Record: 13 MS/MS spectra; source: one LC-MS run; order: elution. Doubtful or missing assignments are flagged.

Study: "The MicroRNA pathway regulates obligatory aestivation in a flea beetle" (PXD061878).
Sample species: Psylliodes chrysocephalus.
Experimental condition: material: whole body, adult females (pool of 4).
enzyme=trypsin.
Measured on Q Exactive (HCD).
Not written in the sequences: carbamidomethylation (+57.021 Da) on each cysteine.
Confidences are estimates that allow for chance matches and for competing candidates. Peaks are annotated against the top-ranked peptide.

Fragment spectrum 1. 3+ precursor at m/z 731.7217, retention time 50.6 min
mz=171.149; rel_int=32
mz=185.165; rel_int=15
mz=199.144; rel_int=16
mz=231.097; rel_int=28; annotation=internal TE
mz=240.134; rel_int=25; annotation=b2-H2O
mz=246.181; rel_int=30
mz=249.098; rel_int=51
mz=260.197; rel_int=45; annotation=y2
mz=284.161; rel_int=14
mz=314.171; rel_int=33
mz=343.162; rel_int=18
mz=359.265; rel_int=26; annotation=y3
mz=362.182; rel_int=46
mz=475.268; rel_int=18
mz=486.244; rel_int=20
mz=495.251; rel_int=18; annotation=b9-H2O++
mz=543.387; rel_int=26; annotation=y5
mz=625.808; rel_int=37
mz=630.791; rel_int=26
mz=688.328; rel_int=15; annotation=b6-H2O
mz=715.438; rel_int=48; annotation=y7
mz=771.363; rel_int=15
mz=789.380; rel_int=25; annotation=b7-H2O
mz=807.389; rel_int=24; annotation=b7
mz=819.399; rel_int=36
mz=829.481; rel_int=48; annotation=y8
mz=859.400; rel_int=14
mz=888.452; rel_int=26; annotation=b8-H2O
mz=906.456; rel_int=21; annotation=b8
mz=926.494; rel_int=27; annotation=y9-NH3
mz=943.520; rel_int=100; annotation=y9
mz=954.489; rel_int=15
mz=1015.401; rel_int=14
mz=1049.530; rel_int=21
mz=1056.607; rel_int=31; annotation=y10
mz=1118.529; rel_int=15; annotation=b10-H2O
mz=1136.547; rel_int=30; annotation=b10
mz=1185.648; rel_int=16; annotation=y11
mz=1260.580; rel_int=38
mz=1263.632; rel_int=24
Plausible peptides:
#1 EKEFTATVTEINNGDALVLK with an M+1 precursor [0.99]
Intensity explained: 53%; Organism: Psylliodes chrysocephalus

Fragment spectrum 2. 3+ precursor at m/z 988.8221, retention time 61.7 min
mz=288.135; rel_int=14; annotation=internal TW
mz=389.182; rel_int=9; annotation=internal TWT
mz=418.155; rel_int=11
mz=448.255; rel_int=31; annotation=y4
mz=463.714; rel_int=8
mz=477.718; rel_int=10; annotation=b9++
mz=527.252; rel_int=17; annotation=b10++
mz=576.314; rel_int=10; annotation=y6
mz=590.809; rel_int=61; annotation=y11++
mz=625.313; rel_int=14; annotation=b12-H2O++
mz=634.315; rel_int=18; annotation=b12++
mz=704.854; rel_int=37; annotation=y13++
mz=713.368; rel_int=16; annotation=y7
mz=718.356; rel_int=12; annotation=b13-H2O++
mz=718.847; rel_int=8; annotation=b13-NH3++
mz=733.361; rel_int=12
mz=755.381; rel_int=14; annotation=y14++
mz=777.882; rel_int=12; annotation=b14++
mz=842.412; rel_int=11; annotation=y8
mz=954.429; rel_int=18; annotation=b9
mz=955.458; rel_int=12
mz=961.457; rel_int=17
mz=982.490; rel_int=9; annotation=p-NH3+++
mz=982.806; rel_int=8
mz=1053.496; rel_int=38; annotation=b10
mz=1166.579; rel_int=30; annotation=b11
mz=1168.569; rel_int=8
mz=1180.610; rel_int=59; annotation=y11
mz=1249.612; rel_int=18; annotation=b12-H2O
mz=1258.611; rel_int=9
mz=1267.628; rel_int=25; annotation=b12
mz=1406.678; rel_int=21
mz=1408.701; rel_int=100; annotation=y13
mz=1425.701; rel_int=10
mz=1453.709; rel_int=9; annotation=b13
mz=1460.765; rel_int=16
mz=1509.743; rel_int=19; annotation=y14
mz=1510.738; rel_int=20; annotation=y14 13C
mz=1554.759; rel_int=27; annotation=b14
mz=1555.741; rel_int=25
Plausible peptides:
#1 GEGDRPDNLVITWTPMPQIEHGAPGFK with an M+2 precursor [0.90]
Intensity explained: 81%; Organism: Psylliodes chrysocephalus

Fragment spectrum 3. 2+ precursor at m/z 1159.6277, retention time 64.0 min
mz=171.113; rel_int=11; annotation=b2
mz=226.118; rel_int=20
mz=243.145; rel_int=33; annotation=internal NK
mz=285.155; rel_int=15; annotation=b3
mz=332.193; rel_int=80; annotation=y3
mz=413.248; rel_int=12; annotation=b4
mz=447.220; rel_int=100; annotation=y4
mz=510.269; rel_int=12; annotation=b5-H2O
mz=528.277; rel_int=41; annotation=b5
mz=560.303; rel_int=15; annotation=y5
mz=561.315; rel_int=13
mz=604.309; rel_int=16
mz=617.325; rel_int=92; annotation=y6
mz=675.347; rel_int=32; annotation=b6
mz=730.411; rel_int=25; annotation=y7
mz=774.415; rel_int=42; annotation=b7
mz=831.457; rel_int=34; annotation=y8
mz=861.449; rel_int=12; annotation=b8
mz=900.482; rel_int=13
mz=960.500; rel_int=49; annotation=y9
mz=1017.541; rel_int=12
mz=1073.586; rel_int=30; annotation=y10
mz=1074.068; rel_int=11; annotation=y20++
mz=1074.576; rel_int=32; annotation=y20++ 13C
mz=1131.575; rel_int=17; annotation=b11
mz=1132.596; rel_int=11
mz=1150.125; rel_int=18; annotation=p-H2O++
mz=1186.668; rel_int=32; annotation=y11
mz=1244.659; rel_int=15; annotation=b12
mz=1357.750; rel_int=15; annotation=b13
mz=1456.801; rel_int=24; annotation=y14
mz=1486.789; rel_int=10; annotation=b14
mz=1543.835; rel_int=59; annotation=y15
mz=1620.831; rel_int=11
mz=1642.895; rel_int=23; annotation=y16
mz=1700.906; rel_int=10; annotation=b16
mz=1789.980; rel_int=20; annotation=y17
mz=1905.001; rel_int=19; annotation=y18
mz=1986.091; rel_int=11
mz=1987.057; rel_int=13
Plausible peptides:
#1 AVNKDFVSGNVLIETIGLN[Deamidated]GQK with an M+1 precursor [0.90]
Intensity explained: 89%; Organism: Psylliodes chrysocephalus

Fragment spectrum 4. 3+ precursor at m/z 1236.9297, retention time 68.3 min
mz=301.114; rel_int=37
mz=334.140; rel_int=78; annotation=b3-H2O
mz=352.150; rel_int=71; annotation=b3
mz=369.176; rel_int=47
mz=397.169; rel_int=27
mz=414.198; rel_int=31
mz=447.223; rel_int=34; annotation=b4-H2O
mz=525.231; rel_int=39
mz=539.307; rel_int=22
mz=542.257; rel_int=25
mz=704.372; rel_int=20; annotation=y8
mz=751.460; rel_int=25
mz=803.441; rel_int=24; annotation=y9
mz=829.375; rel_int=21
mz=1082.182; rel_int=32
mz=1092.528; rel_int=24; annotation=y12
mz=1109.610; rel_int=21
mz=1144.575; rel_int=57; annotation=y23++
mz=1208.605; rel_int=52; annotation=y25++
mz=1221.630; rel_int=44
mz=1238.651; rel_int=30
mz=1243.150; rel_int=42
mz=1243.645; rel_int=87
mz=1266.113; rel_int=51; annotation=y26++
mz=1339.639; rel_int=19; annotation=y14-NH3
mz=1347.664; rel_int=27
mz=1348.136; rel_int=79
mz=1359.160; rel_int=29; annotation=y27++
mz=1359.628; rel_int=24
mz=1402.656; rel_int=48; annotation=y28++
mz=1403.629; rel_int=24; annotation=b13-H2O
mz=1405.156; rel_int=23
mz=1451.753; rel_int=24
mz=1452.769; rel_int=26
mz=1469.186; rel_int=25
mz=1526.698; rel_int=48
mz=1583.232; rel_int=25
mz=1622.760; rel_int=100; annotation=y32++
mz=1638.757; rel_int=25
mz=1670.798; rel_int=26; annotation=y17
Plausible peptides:
#1 SYTLPETLSWN[Deamidated]GAPGNLHVSVQTYSSDVGTGAATAR [0.90]
Mass error: -0.8 ppm; Intensity explained: 43%; Organism: Psylliodes chrysocephalus

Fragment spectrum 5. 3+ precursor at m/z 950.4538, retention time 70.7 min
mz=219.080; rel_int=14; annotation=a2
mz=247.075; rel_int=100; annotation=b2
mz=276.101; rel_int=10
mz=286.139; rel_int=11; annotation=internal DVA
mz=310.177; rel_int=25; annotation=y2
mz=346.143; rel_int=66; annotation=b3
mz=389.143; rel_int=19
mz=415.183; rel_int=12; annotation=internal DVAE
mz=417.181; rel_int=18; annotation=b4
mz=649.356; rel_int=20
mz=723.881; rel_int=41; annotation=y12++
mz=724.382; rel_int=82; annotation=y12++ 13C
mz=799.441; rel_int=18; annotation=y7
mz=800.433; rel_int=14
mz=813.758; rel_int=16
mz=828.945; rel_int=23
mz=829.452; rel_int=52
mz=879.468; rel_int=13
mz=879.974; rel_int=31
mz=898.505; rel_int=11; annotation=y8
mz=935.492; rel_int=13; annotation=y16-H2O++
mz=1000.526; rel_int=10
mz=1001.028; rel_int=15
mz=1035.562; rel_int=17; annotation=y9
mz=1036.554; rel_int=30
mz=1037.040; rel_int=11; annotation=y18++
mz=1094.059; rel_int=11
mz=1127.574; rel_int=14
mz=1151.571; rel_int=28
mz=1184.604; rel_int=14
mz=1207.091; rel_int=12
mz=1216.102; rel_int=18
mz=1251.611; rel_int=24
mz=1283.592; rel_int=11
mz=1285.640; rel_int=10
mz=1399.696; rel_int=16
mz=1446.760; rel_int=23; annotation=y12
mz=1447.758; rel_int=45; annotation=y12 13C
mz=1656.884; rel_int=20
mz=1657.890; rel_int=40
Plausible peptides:
#1 MDVAEDDANQSP[Oxidation]LPWQHVASFALYK with an M+1 precursor [0.85]
Intensity explained: 52%

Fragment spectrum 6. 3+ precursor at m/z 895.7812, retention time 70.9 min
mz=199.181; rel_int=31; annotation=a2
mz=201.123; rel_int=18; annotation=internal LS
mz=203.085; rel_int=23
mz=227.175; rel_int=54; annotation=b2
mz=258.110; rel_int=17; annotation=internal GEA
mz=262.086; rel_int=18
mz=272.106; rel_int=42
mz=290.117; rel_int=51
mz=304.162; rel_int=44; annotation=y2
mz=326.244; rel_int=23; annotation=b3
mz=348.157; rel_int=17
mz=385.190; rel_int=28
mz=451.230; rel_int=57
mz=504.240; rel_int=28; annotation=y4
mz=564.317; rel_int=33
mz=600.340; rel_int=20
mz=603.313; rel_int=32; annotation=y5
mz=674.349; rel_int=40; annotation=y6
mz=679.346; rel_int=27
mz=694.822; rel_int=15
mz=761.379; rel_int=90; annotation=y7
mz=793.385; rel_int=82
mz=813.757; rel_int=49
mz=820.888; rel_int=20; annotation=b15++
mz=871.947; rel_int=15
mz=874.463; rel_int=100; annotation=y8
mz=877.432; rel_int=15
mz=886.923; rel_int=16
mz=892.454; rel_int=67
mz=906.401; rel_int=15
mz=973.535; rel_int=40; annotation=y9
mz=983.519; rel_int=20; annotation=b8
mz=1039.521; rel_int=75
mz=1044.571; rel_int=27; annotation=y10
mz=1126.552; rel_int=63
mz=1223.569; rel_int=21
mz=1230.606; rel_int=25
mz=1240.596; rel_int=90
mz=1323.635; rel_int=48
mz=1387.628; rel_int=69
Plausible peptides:
#1 ILVIEDHYPEGGMGEAVLSAVAEER with an M+1 precursor [0.99]
Intensity explained: 37%; Organism: Psylliodes chrysocephalus

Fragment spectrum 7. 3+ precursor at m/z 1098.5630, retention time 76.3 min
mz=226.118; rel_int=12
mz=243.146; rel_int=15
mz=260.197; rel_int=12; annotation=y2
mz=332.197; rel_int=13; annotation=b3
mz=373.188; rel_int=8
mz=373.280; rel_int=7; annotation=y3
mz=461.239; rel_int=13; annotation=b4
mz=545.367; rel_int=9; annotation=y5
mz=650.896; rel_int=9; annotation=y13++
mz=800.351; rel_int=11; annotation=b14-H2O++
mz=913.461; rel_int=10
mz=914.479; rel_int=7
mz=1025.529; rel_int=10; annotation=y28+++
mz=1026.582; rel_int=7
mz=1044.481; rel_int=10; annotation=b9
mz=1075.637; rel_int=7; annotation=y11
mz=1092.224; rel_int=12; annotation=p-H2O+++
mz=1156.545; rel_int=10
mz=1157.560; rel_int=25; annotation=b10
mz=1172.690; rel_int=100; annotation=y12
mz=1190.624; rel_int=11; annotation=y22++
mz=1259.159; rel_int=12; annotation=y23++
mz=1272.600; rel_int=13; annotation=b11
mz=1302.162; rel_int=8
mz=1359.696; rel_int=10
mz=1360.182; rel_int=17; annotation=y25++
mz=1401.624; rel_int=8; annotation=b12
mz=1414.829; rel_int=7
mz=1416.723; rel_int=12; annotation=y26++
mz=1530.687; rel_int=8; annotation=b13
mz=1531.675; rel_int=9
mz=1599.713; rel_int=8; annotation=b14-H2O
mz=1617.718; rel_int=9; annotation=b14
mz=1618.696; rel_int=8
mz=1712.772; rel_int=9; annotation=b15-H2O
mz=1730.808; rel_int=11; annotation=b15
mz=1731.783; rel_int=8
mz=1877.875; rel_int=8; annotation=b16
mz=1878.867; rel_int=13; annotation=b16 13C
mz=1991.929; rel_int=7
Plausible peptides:
#1 AFLELDSHMLDEESLFN[Deamidated]KPSGTTAITALIK with an M+1 precursor [0.85]
Intensity explained: 75%; Organism: Psylliodes chrysocephalus

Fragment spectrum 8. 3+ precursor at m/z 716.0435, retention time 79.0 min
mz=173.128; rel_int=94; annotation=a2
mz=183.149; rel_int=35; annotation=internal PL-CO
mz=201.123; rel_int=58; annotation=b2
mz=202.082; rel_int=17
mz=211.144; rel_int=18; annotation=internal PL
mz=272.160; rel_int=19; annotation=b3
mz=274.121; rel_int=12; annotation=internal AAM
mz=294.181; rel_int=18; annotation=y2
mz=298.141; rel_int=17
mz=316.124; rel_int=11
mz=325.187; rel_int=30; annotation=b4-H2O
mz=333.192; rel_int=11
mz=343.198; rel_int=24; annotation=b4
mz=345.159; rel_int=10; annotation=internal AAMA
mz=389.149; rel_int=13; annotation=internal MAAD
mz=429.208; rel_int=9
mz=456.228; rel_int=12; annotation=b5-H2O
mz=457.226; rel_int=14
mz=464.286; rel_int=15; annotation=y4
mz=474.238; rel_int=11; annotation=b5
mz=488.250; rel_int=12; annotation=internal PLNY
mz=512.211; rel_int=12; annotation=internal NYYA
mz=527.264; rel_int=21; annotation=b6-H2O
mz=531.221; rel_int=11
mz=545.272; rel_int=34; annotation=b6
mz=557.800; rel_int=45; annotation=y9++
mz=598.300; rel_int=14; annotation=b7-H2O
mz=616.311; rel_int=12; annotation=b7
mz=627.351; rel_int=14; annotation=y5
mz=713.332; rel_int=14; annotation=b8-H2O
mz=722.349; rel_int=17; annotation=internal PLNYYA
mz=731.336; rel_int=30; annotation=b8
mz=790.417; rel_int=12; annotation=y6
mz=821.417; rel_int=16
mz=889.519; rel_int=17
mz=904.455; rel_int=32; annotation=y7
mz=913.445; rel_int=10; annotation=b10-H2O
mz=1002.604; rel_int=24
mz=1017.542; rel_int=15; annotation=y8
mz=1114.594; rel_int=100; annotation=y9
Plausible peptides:
#1 TVAAMAADISVPLNYYAVFK with an M+2 precursor [0.99]
Intensity explained: 84%; Organism: Psylliodes chrysocephalus

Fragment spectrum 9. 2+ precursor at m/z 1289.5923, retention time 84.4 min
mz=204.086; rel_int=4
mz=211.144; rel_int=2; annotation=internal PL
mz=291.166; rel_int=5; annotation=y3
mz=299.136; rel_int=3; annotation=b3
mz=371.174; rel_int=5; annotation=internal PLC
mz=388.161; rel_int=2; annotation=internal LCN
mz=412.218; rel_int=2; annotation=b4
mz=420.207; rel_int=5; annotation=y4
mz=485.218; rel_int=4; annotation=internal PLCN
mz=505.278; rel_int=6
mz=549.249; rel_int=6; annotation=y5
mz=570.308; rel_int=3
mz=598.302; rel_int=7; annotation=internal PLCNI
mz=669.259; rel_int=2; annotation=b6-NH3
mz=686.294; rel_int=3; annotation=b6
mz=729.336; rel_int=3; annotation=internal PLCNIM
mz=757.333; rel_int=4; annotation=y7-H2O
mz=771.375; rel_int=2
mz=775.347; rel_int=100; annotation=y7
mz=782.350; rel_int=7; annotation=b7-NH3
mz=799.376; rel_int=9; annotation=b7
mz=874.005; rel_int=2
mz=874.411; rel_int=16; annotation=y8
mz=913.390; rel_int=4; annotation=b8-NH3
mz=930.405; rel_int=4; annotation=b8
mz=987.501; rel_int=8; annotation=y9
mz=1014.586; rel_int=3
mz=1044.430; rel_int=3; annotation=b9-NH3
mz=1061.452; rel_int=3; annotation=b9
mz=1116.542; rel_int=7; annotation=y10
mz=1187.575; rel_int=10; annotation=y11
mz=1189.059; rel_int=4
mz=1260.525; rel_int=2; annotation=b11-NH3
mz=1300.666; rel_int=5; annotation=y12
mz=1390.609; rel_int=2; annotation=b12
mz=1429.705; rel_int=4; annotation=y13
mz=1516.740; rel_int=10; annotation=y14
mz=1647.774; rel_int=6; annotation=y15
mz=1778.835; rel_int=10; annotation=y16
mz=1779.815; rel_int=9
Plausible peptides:
#1 NSPLCNIMMSELAELVPEEEGSK with an M+1 precursor [0.99]
Intensity explained: 89%; Organism: Psylliodes chrysocephalus

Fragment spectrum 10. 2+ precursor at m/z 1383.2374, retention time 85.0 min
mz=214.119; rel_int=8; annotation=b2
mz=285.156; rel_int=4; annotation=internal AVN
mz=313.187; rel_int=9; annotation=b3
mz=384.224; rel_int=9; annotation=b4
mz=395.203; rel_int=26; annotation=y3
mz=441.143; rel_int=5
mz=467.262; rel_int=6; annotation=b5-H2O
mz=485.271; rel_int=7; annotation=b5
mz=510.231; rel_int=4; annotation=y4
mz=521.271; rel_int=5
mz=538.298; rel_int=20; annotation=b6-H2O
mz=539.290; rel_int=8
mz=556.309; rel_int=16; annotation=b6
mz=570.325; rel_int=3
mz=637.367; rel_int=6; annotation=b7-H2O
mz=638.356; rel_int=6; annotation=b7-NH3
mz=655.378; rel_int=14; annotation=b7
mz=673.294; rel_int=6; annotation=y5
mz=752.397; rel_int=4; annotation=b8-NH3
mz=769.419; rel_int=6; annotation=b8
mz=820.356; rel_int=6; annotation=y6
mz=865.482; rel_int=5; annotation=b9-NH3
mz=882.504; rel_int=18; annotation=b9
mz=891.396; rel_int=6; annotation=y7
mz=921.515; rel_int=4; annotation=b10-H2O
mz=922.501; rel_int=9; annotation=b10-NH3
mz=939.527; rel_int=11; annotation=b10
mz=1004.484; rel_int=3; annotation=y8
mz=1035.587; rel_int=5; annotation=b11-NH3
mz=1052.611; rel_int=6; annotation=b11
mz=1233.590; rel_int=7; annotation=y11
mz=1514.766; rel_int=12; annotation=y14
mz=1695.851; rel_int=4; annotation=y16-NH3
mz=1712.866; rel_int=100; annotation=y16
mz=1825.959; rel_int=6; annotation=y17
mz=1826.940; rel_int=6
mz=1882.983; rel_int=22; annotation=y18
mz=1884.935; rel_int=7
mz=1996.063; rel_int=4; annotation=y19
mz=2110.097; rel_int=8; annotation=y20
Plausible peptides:
#1 NVVATAVNLGIPTPALGTALAFYDGYR with an M+1 precursor [0.99]
Intensity explained: 92%; Organism: Psylliodes chrysocephalus

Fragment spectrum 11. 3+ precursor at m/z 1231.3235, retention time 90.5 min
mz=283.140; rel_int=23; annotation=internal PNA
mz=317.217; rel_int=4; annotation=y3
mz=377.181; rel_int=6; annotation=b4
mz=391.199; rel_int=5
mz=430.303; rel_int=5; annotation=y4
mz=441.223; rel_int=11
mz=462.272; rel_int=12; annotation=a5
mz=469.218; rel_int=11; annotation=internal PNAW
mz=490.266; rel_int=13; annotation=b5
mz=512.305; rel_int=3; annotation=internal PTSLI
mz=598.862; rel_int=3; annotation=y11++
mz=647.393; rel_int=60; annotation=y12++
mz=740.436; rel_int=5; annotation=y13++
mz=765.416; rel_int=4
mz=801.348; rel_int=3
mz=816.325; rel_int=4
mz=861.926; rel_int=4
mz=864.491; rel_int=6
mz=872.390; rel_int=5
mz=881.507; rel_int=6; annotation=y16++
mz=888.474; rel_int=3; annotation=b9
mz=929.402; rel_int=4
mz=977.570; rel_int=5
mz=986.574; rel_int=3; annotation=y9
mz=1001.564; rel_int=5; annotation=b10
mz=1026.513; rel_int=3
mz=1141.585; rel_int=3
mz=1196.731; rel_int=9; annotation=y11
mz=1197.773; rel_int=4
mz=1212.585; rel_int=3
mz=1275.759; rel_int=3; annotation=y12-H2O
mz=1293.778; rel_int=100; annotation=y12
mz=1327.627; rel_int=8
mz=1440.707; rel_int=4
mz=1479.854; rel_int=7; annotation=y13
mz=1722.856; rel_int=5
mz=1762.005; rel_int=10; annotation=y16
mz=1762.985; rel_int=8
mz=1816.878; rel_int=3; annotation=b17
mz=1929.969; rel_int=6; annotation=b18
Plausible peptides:
#1 YVGGIPTSLINSGQQWDLPNAWPPLQDTIVLGLK with an M+1 precursor [0.90]
Intensity explained: 77%; Organism: Psylliodes chrysocephalus

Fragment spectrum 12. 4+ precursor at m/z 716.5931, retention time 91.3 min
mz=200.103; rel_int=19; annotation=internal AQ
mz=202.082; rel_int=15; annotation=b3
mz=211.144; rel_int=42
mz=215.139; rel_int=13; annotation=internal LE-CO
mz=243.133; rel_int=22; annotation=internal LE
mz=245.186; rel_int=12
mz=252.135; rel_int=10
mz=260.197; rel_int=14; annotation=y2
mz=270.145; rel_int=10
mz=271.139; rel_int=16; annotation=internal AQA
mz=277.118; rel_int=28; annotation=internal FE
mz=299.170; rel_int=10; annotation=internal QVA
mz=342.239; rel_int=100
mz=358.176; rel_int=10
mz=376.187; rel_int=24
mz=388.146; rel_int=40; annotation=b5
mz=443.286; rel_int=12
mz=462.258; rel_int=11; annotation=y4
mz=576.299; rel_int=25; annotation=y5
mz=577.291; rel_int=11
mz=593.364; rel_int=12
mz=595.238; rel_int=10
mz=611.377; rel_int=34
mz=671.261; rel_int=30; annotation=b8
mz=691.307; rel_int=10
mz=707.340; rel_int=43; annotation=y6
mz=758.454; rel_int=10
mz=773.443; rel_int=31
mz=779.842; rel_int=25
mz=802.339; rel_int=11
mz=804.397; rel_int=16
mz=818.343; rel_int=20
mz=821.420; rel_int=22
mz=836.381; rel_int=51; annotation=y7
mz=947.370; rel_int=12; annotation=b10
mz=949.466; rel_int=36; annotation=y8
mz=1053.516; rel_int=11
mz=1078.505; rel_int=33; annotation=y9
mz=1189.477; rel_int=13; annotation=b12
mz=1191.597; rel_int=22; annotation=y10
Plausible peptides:
#1 SGGADPDAFENQVAQALLELEMNSDLK with an M+1 precursor [0.99]
Intensity explained: 50%; Organism: Psylliodes chrysocephalus

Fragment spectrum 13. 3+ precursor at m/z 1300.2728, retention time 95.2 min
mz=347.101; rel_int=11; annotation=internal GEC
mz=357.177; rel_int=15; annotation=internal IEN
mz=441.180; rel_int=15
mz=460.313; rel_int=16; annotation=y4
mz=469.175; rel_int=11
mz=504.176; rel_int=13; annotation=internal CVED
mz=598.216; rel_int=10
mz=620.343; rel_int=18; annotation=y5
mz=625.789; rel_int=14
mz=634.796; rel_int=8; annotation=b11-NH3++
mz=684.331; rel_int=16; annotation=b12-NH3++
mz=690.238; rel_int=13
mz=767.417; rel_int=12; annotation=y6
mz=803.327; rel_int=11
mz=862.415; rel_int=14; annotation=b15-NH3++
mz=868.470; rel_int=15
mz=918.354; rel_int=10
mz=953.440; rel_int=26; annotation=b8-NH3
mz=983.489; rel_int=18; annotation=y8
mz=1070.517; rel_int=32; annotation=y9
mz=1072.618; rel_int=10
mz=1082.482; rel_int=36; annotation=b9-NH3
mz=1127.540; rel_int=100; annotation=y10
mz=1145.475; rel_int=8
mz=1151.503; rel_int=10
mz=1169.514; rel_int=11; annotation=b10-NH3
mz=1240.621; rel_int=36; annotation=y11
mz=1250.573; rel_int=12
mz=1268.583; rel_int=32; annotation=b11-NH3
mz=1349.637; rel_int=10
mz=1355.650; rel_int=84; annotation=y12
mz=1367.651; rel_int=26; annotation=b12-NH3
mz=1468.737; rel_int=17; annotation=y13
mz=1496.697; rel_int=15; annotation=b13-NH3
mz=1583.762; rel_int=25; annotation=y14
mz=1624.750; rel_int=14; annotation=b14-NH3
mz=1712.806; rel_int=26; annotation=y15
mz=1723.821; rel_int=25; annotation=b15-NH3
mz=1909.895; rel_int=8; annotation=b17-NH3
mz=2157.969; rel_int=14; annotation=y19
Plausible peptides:
#1 CPDIENKIESVVEQVGECVEDIDLGSDTFCSLIK with an M+1 precursor [0.65]
#2 CPDIEN[Deamidated]KIESVVEQVGECVEDIDLGSDTFCSLIK [0.20]
Deamidation and a 13C precursor both add about 1 Da.
Organism: Psylliodes chrysocephalus